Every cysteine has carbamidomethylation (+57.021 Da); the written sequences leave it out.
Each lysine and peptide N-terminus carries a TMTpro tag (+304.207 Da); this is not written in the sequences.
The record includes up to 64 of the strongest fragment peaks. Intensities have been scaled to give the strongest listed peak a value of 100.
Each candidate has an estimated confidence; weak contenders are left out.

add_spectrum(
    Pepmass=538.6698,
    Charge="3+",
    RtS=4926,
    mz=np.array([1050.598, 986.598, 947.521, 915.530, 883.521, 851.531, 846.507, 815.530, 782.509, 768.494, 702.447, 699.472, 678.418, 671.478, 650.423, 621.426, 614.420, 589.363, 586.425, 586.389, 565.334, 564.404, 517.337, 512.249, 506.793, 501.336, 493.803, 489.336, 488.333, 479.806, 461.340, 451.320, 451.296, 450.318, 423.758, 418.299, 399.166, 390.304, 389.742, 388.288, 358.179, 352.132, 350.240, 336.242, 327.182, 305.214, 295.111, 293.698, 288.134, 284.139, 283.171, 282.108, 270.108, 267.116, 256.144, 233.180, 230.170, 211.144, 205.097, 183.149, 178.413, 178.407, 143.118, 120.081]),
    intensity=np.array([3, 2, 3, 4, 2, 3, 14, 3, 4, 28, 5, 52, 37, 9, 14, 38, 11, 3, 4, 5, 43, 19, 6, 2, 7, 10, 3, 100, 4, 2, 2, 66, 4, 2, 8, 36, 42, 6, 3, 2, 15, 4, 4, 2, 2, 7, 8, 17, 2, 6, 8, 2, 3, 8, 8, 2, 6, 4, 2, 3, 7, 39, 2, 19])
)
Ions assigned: b2 489.34; y1 451.32; b4 699.47; y3 621.43; b1 418.30; y4 768.49; imm(F) 120.08; y2 564.40; internal-PIM[+15.9949] 358.18; b5 846.51; a4 671.48; internal-M[+15.9949]F 295.11; internal-M[+15.9949]F-CO 267.12; tag ion 305.21; a1 390.30; p-CH4SO³⁺ 517.34; b3 586.39; internal-M[+15.9949]FG 352.13; y5 915.53; b5-CH4SO 782.51; internal-PI 211.14; internal-PI-CO 183.15; y5-CH4SO 851.53; b7 1050.60; internal-FG 205.10; a2 461.34; b7-CH4SO 986.60
Potential peptides:
1. LAPIM[+15.9949]FGIK - high
Calculated mass: 1612.9872 Da
Explained intensity: 59%
Backbone bonds with an ion: 8 of 8
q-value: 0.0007
Source protein: Bifunctional UDP-N-acetylglucosamine 2-epimerase/N-acetylmannosamine kinase (GNE, Q9Y223)
Protein positions: 25-33
Species: Homo sapiens
Observed mass: 1612.988 Da
Order not shown by the fragments: none

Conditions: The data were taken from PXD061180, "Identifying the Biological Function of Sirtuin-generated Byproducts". The specimen is from Homo sapiens. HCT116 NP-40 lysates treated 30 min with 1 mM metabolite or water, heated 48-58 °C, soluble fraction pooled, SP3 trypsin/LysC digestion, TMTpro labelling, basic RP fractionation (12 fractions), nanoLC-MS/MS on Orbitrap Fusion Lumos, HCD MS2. The sample: strain: HCT116; material: cell lysate; extract: soluble fraction after 48-58 °C heat gradient; multiplexed treatments: water control, O-acetyl-ADP-ribose, ADP-ribose, nicotinamide, NAD, AMP (1 mM each). The proteins had been digested by trypsin. Instrument and fragmentation method: Orbitrap Fusion Lumos, HCD.